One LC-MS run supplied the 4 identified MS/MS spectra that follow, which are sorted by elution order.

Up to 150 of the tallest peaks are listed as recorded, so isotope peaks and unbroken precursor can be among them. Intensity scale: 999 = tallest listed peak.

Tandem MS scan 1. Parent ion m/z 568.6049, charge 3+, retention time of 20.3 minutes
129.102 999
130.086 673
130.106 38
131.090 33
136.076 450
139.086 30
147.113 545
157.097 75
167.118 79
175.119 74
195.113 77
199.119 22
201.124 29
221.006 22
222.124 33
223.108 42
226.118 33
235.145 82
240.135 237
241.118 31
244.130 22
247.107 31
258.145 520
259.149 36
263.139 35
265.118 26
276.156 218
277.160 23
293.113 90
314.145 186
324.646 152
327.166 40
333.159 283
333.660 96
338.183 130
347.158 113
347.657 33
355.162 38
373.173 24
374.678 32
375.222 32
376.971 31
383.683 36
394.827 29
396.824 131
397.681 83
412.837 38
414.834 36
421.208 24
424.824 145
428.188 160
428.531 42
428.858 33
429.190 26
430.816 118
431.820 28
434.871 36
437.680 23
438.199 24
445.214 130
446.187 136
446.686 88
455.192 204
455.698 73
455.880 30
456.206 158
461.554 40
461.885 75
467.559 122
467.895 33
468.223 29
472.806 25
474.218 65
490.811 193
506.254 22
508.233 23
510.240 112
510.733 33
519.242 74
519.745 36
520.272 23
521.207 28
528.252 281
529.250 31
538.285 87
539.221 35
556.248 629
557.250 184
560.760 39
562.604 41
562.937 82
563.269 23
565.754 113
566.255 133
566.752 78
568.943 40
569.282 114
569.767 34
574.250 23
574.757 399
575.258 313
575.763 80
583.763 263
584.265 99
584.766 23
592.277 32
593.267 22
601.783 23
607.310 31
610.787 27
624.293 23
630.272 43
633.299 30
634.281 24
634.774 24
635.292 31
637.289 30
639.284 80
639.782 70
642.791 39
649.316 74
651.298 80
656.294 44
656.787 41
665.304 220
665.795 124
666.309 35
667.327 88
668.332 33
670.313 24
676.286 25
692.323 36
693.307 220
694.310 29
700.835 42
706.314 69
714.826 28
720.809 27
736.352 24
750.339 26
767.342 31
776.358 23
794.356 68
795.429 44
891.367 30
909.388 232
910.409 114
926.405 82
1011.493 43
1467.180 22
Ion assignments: {"129.102": "y1-H2O", "130.086": "y1-NH3", "130.106": "y1-H2O 13C", "131.090": "y1-NH3 13C", "136.076": "imm. Y", "147.113": "y1", "199.119": "b1", "235.145": "int(YV-CO)", "244.130": "int(DK)", "258.145": "y2-H2O", "259.149": "y2-H2O 13C", "263.139": "int(YV)", "265.118": "int(EY-CO)", "276.156": "y2", "277.160": "y2 13C", "293.113": "int(EY)", "314.145": "b2", "347.158": "b5++", "347.657": "b5++ 13C", "355.162": "int(DKE-H2O)", "373.173": "int(DKE)", "375.222": "y3", "397.681": "b6++", "421.208": "int(KEY)", "428.188": "b3", "429.190": "b3 13C", "446.187": "b7-H2O++", "446.686": "b7-H2O++ 13C", "455.192": "b7++", "455.698": "b7++ 13C", "474.218": "int(TDKE)", "506.254": "y8++", "510.240": "b8-H2O++", "510.733": "b8-NH3++", "519.242": "b8++", "519.745": "b8++ 13C", "520.272": "y4-H2O", "528.252": "a4", "538.285": "y4", "539.221": "b4-NH3", "556.248": "b4", "557.250": "b4 13C", "562.604": "p-H2O+++", "562.937": "p-NH3+++", "563.269": "p-NH3+++ 13C", "574.757": "b9-H2O++", "575.258": "b9-H2O++ 13C", "575.763": "b9-H2O++ 13C2", "583.763": "b9++", "584.265": "b9++ 13C", "584.766": "b9++ 13C2", "649.316": "y5-H2O", "656.294": "b10-H2O++", "656.787": "b10-NH3++", "665.304": "b10++", "667.327": "y5", "668.332": "y5 13C", "676.286": "b5-NH3", "693.307": "b5", "694.310": "b5 13C", "706.314": "b11-NH3++", "714.826": "b11++", "776.358": "b6-H2O", "794.356": "b6", "795.429": "y6", "891.367": "b7-H2O", "909.388": "b7", "1011.493": "y8"}
Top hit: [+42.0106]-RDNQHTDKEYVEK
Confidence: 85%
Not ruled out: none found
Chemical formula: C71H110N22O27; Precursor error: +1.1 ppm; Order taken from the database: none

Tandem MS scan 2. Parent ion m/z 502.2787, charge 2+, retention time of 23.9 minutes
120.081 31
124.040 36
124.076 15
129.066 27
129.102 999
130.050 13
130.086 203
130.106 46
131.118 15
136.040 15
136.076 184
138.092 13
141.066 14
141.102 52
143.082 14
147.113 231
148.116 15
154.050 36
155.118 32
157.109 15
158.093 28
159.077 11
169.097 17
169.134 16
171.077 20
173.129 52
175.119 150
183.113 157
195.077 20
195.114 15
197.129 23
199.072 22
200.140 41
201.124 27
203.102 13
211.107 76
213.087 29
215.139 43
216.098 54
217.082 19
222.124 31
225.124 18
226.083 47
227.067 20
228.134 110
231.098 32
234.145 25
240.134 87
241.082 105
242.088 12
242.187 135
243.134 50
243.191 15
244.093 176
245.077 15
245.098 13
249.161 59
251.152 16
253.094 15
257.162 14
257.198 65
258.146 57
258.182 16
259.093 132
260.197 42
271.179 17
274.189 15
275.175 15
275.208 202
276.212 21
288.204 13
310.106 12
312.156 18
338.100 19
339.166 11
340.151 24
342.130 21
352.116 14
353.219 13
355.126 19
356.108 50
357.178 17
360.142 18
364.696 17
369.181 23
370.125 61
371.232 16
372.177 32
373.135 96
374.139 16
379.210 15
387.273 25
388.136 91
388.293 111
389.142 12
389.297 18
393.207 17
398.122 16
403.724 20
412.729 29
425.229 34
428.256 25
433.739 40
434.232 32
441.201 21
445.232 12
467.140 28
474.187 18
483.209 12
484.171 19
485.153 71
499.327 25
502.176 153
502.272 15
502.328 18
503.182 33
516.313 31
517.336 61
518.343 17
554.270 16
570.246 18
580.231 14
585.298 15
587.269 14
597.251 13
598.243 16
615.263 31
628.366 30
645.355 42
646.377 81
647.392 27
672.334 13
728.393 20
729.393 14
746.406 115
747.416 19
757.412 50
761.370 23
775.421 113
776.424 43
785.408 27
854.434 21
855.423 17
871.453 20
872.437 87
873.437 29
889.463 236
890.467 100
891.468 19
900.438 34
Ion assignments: {"129.102": "y1-H2O", "130.086": "y1-NH3", "130.106": "y1-H2O 13C", "147.113": "y1", "148.116": "y1 13C", "200.140": "a2", "211.107": "b2-NH3", "228.134": "b2", "257.198": "y2-H2O", "258.182": "y2-NH3", "275.208": "y2", "276.212": "y2 13C", "339.166": "b3-H2O", "340.151": "b3-NH3", "353.219": "int(ELK-H2O)", "355.126": "int(NEE-H2O)", "357.178": "b3", "370.125": "int(EEE-H2O)", "371.232": "int(ELK)", "372.177": "int(EEL)", "373.135": "int(NEE)", "374.139": "int(NEE) 13C", "379.210": "y6-H2O++", "388.136": "int(EEE)", "388.293": "y3", "389.142": "int(EEE) 13C", "389.297": "y3 13C", "445.232": "y7++", "499.327": "y4-H2O", "502.176": "int(NEEE)", "503.182": "int(NEEE) 13C", "517.336": "y4", "518.343": "y4 13C", "587.269": "a5", "597.251": "b5-H2O", "615.263": "b5", "628.366": "y5-H2O", "646.377": "y5", "757.412": "y6-H2O", "775.421": "y6", "776.424": "y6 13C", "871.453": "y7-H2O", "872.437": "y7-NH3", "873.437": "y7-NH3 13C", "889.463": "y7", "890.467": "y7 13C", "891.468": "y7 13C2"}
Top hit: INEEELKK at M+1
Confidence: 99%
Not ruled out: none found
Chemical formula: C43H75N11O16; Order taken from the database: none

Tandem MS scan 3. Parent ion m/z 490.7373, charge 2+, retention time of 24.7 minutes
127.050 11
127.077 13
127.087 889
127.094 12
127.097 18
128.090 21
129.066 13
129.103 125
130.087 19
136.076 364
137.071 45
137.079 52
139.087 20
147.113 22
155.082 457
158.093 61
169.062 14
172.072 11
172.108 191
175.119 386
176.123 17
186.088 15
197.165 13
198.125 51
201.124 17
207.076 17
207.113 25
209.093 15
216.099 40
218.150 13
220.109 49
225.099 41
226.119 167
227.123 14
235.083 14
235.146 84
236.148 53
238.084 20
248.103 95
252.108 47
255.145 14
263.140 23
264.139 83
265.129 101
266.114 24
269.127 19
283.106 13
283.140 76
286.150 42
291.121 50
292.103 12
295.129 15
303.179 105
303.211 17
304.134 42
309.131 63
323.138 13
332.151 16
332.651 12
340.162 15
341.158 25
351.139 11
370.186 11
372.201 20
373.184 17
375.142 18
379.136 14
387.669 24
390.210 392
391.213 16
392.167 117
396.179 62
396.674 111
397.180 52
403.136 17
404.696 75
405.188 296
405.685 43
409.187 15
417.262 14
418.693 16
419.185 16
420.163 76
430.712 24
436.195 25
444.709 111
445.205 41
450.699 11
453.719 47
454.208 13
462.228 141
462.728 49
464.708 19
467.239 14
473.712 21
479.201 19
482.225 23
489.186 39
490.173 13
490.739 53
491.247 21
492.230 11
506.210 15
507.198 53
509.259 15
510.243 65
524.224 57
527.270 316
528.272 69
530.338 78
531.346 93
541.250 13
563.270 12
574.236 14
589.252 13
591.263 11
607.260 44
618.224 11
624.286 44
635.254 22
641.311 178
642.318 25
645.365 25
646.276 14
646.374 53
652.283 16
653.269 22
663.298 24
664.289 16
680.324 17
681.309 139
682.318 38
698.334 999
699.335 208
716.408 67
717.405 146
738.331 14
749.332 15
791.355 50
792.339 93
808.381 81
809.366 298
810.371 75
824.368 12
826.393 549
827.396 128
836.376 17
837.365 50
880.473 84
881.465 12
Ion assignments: {"127.087": "a2", "128.090": "a2 13C", "137.071": "b2-H2O", "155.082": "b2", "158.093": "y1-NH3", "172.072": "int(GN)", "175.119": "y1", "176.123": "y1 13C", "186.088": "int(QG)", "198.125": "int(PQ-CO)", "216.099": "int(SQ)", "225.099": "int(HS)", "226.119": "int(PQ)", "227.123": "int(PQ) 13C", "252.108": "int(NH)", "255.145": "a3", "264.139": "y4++", "265.129": "b3-H2O", "266.114": "b3-NH3", "283.140": "b3", "286.150": "y2-NH3", "303.179": "y2", "309.131": "int(GNH)", "323.138": "b4-NH3", "340.162": "b4", "341.158": "y6-NH3++", "372.201": "y3-H2O", "373.184": "y3-NH3", "390.210": "y3", "391.213": "y3 13C", "404.696": "y7-H2O++", "405.188": "y7-NH3++", "405.685": "y7-NH3++ 13C", "436.195": "b5-H2O", "454.208": "b5", "462.228": "y8++", "462.728": "y8++ 13C", "482.225": "p-NH3++", "490.739": "p++", "509.259": "y4-H2O", "510.243": "y4-NH3", "527.270": "y4", "528.272": "y4 13C", "563.270": "a6", "574.236": "b6-NH3", "591.263": "b6", "624.286": "y5-NH3", "641.311": "y5", "642.318": "y5 13C", "680.324": "y6-H2O", "681.309": "y6-NH3", "682.318": "y6-NH3 13C", "698.334": "y6", "699.335": "y6 13C", "808.381": "y7-H2O", "809.366": "y7-NH3", "810.371": "y7-NH3 13C", "826.393": "y7", "827.396": "y7 13C"}
Top hit: GPQGNHSQR
Confidence: 99%
Not ruled out: none found
Chemical formula: C38H61N17O14; Precursor error: +1.7 ppm; Order taken from the database: none

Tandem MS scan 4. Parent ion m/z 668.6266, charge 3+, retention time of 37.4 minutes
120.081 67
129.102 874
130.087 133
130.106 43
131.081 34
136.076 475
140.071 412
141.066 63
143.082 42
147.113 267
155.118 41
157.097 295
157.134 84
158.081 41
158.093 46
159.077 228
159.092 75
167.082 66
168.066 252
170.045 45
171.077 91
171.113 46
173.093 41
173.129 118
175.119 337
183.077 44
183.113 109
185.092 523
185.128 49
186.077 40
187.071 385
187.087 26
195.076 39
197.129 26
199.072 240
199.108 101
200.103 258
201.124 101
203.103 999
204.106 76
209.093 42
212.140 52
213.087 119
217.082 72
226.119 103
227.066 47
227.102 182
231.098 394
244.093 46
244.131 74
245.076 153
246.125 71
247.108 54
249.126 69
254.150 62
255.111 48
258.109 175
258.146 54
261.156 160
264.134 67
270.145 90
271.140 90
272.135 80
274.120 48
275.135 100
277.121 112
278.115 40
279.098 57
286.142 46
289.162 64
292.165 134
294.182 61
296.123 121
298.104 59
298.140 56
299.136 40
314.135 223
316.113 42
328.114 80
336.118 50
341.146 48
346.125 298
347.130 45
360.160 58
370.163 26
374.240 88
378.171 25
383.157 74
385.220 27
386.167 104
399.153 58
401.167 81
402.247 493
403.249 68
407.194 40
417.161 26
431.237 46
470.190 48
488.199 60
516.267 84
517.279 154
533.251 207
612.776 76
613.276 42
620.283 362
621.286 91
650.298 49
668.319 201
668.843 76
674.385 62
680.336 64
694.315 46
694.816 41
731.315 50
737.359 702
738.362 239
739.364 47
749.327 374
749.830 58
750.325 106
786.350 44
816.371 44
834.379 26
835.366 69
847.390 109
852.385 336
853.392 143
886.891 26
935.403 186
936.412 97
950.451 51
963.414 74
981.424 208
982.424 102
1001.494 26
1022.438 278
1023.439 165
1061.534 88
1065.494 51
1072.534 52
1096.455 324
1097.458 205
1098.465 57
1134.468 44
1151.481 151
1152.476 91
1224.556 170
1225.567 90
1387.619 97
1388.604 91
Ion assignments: {"136.076": "imm. Y", "143.082": "int(AA)", "158.093": "y1-NH3", "159.077": "int(DA-CO)", "175.119": "y1", "187.071": "int(DA)", "200.103": "int(AQ)", "203.103": "a2", "204.106": "a2 13C", "213.087": "b2-H2O", "217.082": "int(ED-CO)", "227.066": "int(ED-H2O)", "231.098": "b2", "244.131": "int(KD)", "245.076": "int(ED)", "258.109": "int(DAA)", "271.140": "int(AAQ)", "272.135": "y2-NH3", "279.098": "int(YD)", "289.162": "y2", "292.165": "int(YK)", "298.104": "int(EDA-H2O)", "316.113": "int(EDA)", "328.114": "b3-H2O", "336.118": "int(DGY)", "346.125": "b3", "347.130": "b3 13C", "385.220": "y3-NH3", "386.167": "int(DAAQ)", "399.153": "b4-H2O", "402.247": "y3", "403.249": "y3 13C", "407.194": "int(YKD)", "417.161": "b4", "470.190": "b5-H2O", "488.199": "b5", "517.279": "y4", "612.776": "y10++", "613.276": "y10++ 13C", "680.336": "y5", "694.315": "y11++", "694.816": "y11++ 13C", "737.359": "y6", "738.362": "y6 13C", "739.364": "y6 13C2", "749.327": "y12-H2O++", "749.830": "y12-H2O++ 13C", "834.379": "y7-H2O", "835.366": "y7-NH3", "852.385": "y7", "853.392": "y7 13C", "886.891": "y15++", "963.414": "y8-H2O", "981.424": "y8", "982.424": "y8 13C", "1022.438": "b9", "1023.439": "b9 13C", "1096.455": "y9", "1097.458": "y9 13C", "1098.465": "y9 13C2", "1134.468": "b10-NH3", "1151.481": "b10", "1152.476": "b10 13C", "1224.556": "y10", "1225.567": "y10 13C", "1387.619": "y11"}
Top hit: TEDAAQYKDEDGYDLNR at M+1
Confidence: 99%
Not ruled out: none found
Chemical formula: C83H123N23O35; Order taken from the database: T1-E2

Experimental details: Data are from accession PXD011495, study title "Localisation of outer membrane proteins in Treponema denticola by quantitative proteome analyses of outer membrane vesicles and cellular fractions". The biological material was derived from Treponema denticola ATCC 35405. The digesting enzyme was trypsin. MS2 spectra: HCD, acquired on Q Exactive.